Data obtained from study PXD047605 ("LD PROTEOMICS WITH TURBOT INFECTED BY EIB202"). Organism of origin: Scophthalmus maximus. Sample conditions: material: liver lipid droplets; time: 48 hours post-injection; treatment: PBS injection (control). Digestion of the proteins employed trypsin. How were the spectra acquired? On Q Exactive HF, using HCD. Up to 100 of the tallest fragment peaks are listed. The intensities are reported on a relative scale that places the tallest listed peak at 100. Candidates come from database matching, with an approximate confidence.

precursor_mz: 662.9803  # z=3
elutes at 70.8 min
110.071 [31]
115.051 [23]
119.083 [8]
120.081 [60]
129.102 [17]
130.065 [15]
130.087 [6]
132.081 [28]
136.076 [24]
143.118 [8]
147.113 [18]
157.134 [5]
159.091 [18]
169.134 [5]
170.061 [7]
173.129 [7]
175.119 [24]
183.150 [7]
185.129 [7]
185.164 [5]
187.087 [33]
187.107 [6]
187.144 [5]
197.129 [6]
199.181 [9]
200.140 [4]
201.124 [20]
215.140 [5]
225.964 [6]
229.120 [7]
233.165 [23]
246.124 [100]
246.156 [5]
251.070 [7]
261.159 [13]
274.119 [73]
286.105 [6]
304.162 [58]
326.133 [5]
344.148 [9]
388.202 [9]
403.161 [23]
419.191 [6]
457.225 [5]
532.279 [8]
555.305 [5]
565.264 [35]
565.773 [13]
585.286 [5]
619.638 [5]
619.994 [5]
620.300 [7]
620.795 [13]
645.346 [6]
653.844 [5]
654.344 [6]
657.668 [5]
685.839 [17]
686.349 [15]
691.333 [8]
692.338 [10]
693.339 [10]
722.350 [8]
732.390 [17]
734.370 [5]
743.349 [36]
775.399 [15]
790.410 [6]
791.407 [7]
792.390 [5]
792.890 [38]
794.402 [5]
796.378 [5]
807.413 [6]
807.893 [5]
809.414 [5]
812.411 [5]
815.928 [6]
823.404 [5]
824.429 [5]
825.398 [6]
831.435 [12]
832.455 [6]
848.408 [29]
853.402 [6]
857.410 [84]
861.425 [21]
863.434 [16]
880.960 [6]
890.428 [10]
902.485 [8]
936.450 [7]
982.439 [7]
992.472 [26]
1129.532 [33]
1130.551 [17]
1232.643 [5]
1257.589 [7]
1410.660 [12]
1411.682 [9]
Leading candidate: SWEVDLQHMESLIDER (99%)
Modifications: none
Molecular formula: C85H131N23O30S
Monoisotopic mass: 1985.9153 Da
Matched intensity: 50%
Bonds covered: 13 of 15
Order taken from the database: S1-W2, S11-L12
Annotated peaks: 175.119 is y1, 304.162 is y2, 419.191 is y3, 532.279 is y4, 732.390 is y6, 861.425 is y7, 992.472 is y8, 1129.532 is y9, 565.264 is y9²⁺, 1257.589 is y10, 685.839 is y11²⁺, 743.349 is y12²⁺, 792.890 is y13²⁺, 857.410 is y14²⁺, 274.119 is b2, 403.161 is b3, 848.408 is y14-H2O²⁺, 246.124 is a2, 173.129 is internal-SL-CO, 201.124 is internal-SL, 229.120 is internal-EV, 326.133 is internal-EVD-H2O, 344.148 is internal-EVD, 110.071 is immonium H, 159.091 is immonium W